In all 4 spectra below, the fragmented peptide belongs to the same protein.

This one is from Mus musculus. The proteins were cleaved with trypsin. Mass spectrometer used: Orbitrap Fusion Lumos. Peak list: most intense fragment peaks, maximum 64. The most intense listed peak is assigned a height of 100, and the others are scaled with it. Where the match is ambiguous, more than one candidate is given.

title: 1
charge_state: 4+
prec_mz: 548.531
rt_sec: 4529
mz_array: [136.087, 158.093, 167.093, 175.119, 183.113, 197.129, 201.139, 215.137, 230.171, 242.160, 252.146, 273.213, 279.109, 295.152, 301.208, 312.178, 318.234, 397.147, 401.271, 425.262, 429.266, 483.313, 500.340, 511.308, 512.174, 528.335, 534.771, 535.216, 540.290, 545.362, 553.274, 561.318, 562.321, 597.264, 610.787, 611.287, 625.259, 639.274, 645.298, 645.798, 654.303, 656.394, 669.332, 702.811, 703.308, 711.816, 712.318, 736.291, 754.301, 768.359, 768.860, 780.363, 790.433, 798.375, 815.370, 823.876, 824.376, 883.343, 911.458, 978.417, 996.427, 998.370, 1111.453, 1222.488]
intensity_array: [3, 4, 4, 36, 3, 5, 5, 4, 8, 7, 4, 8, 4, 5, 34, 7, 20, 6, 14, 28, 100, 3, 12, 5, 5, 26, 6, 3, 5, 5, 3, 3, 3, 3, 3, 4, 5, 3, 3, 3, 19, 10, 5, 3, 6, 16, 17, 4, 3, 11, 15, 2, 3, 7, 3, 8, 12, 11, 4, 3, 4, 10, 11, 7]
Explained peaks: {"y1": 175.119, "y2": 312.178, "y3": 425.262, "y4": 540.290, "y5": 669.332, "y6": 798.375, "y7": 911.458, "y8^2": 553.274, "y9^2": 610.787, "y10^2": 654.303, "y11^2": 711.816, "y12^2": 768.359, "b1": 301.208, "b2": 429.266, "b3": 528.335, "b4": 656.394, "y1-17": 158.093, "y2-17": 295.152, "y6-18": 780.363, "y10-18^2": 645.298, "y11-18^2": 702.811, "y11-17^2": 703.308, "y13-17^2": 823.876, "b3-17": 511.308, "a1": 273.213, "a2": 401.271, "a3": 500.340, "internal-SDH[+57.0215]": 397.147, "internal-DSDH[+57.0215]": 512.174, "tag ion": 230.171, "y9^2 M+1": 611.287, "y10-18^2 M+1": 645.798, "y11^2 M+1": 712.318, "y12^2 M+1": 768.860, "y13-17^2 M+1": 824.376}
Suggested sequence: [+229.1629]-AQVQLDSDH[+57.0215]LEEDIHR (confidence 90%)

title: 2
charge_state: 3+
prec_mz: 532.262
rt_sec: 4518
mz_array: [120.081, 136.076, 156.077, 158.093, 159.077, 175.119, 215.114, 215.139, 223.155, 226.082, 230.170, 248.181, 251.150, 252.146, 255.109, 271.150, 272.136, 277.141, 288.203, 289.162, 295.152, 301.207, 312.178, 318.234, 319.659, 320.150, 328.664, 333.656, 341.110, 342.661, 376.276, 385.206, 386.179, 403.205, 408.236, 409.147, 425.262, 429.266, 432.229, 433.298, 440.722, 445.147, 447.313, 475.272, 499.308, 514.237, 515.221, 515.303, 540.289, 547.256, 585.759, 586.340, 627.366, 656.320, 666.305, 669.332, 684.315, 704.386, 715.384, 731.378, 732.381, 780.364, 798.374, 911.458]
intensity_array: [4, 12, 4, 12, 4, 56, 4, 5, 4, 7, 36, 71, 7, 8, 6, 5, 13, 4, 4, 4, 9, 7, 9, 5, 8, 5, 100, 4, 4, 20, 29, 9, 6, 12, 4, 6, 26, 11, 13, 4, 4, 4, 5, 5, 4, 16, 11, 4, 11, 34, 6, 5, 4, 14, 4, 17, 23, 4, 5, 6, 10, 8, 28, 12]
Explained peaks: {"y1": 175.119, "y2": 312.178, "y3": 425.262, "y4": 540.289, "y5": 669.332, "y6": 798.374, "y7": 911.458, "b2": 432.229, "b3": 547.256, "b4": 684.315, "b4^2": 342.661, "b8^2": 585.759, "y1-17": 158.093, "y2-17": 295.152, "y3-17": 408.236, "y6-18": 780.364, "b4-18": 666.305, "b4-18^2": 333.656, "a4": 656.320, "tag ion": 230.170}
Suggested sequence: [+229.1629]-DSDHLEEDIHR (confidence 99%)

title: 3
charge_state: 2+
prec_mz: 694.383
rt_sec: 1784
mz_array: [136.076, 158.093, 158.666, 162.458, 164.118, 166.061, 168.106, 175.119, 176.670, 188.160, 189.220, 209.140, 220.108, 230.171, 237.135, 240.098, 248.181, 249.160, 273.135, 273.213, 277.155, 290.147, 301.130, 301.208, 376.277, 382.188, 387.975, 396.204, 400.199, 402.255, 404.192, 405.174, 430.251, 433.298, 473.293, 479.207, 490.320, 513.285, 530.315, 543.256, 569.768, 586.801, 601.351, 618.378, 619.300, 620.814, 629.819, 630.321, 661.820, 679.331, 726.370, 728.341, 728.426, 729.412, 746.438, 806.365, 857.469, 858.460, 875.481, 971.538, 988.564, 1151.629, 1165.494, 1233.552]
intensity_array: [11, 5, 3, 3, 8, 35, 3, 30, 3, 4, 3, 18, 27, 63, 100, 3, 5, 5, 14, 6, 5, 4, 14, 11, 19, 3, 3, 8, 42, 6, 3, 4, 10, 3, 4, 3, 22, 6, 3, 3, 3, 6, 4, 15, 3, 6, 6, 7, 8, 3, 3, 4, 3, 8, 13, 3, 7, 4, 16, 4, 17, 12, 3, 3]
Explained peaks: {"y1": 376.277, "y2": 490.320, "y3": 618.378, "y4": 746.438, "y5": 875.481, "y6": 988.564, "y7": 1151.629, "b2": 237.135, "b3": 400.199, "b4": 513.285, "y2-17": 473.293, "y3-17": 601.351, "y4-18": 728.426, "y4-17": 729.412, "y5-18": 857.469, "y5-17": 858.460, "y6-17": 971.538, "b3-18": 382.188, "a2": 209.140, "internal-YL-28": 249.160, "internal-HY-28": 273.135, "internal-YL": 277.155, "internal-HY": 301.130, "internal-HYLE": 543.256, "imm Y": 136.076, "tag ion": 230.171}
Suggested sequence: VHYLEQQNK[+229.1629] (confidence 99%)

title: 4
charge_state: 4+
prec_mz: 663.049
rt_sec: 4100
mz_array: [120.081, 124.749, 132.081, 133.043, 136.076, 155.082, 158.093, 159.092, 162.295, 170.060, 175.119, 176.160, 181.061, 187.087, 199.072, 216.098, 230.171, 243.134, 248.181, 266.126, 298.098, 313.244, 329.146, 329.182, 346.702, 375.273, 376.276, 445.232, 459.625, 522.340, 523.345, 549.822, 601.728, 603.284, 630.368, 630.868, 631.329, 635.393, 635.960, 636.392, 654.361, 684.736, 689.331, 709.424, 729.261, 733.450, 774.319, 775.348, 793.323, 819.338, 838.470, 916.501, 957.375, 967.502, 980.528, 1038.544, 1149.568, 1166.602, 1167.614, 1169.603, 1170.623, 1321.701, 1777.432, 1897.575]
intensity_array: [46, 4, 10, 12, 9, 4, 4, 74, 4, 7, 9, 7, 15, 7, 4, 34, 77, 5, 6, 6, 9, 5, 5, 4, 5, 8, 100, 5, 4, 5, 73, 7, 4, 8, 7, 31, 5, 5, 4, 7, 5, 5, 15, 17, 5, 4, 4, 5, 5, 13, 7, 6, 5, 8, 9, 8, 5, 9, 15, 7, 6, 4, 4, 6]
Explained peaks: {"y1": 376.276, "y2": 523.345, "y3": 709.424, "y4": 838.470, "y5": 967.502, "y6": 1038.544, "y7": 1166.602, "y12^3": 603.284, "b2": 216.098, "b3": 329.182, "b8": 957.375, "y3-17^2": 346.702, "b2-17": 199.072, "internal-LE": 243.134, "internal-HQ": 266.126, "internal-C[+57.0215]H": 298.098, "internal-QAE": 329.146, "imm F": 120.081, "imm C(cam)": 133.043, "imm W": 159.092, "tag ion": 230.171}
Suggested sequence: SQLEC[+57.0215]HSDQNM[+15.9949]HQAEEWFK[+229.1629] (confidence 95%); SQLEC[+57.0215]HSDQNMH[+15.9949]QAEEWFK[+229.1629] (confidence 5%)

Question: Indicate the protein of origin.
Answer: Neurofilament medium polypeptide (Nefm, P08553).

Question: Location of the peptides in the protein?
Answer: VHYLEQQNK (117-125), AQVQLDSDHLEEDIHR (167-182), DSDHLEEDIHR (172-182), SQLECHSDQNMHQAEEWFK (273-291).

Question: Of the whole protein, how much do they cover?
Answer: The covered part amounts to 44 of 848 residues (5%).